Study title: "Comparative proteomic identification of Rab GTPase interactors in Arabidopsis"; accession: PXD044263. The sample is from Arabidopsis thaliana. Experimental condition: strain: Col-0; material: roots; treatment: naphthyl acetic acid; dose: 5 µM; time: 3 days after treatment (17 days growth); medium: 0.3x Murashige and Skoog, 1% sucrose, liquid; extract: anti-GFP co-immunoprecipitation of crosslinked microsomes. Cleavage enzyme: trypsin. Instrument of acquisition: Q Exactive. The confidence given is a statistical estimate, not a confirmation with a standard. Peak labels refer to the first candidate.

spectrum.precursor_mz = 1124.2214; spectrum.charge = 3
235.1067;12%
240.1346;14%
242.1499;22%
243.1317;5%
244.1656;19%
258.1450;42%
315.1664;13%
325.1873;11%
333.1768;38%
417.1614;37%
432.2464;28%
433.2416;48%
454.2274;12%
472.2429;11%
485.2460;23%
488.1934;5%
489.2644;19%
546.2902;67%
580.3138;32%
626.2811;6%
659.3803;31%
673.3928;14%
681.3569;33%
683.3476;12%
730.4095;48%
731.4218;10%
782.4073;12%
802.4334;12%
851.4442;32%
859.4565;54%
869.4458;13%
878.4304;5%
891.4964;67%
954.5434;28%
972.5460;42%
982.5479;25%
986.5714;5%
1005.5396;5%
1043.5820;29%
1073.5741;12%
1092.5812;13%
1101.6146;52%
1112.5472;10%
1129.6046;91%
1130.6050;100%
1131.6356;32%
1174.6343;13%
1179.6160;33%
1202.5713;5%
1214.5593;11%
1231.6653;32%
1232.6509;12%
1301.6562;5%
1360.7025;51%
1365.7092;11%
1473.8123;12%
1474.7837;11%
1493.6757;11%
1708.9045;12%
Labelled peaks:
ion	m/z
y(2)	333.18
y(3)	432.25
y(4)	546.29
y(5)	659.38
y(6)	730.41
y(7)	859.46
y(8)	972.55
y(9)	1043.58
y(10)	1130.61
y(11)	1231.67
y(12)	1360.70
b(3)	242.15
b(5)	472.24
b(14)	1493.68
y(2)-H2O	315.17
y(8)-H2O	954.54
b(4)-H2O	325.19
b(5)-H2O	454.23
int YA	235.11
int EK-H2O	240.13
int EK	258.15
int ATED	417.16
Proposed peptide: AVATEDAQSYAEKEGLSFIETSALEALNVE(cam)K [0.40]
Neutral mass: 3369.642 Da